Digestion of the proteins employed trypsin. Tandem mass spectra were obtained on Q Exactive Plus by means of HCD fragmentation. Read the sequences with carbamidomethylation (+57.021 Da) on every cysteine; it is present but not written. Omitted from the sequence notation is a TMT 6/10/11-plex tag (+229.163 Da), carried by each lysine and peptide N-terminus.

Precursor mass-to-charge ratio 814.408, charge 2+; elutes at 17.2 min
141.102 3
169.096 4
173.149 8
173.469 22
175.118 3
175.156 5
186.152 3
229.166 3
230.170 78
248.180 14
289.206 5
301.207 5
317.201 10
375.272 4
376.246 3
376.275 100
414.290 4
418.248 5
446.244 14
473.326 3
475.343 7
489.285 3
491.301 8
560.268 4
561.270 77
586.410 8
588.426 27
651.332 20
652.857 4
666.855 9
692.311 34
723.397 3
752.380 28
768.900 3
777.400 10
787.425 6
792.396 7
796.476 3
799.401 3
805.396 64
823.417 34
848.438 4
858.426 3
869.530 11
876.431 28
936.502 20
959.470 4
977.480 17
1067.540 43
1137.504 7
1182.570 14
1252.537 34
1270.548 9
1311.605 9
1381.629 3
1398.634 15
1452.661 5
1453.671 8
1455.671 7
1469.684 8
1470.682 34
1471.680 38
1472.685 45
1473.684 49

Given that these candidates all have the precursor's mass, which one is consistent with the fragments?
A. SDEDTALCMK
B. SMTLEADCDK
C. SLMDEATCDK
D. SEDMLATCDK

SEDMLATCDK, listed as D.

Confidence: confident
Fragment matches: 230.170 tag ion, 289.206 a1, 317.201 b1, 376.275 y1, 418.248 a2, 446.244 b2, 491.301 y2, 561.270 b3, 651.332 y3, 692.311 b4, 752.380 y4, 777.400 a5, 805.396 b5, 823.417 y5, 848.438 a6, 858.426 b6-H2O, 876.431 b6, 936.502 y6, 959.470 b7-H2O, 977.480 b7, 1067.540 y7, 1137.504 b8, 1182.570 y8, 1252.537 b9, 1311.605 y9